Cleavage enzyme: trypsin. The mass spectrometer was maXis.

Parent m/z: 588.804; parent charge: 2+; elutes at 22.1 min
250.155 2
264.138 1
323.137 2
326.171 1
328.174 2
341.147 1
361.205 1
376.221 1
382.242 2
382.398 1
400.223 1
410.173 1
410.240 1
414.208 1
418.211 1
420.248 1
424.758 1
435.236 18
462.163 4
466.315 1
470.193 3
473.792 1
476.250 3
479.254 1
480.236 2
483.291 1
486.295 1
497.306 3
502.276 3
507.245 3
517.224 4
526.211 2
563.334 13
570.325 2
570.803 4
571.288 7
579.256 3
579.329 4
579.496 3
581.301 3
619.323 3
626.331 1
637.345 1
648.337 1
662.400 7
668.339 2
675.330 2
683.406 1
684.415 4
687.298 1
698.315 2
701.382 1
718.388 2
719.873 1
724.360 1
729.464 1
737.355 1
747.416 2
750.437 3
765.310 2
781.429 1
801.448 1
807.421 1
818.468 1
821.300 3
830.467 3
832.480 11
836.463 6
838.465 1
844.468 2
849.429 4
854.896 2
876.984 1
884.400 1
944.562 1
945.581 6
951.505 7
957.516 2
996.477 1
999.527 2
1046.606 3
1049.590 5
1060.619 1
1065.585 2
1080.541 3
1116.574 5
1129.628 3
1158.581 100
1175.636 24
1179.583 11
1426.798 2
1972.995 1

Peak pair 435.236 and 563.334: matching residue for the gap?
That is a gap of 128.098, so it matches lysine (K) (residue mass 128.095).

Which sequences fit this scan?
QPDSSVKPYR
Confidence: 0.99

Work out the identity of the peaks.
323.137 (b3-H2O) | 341.147 (b3) | 410.173 (b4-H2O) | 418.211 (y3-NH3) | 435.236 (y3) | 476.250 (y8^2+) | 563.334 (y4) | 662.400 (y5) | 724.360 (b7-H2O) | 836.463 (y7)

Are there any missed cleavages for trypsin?
Missed cleavages: none.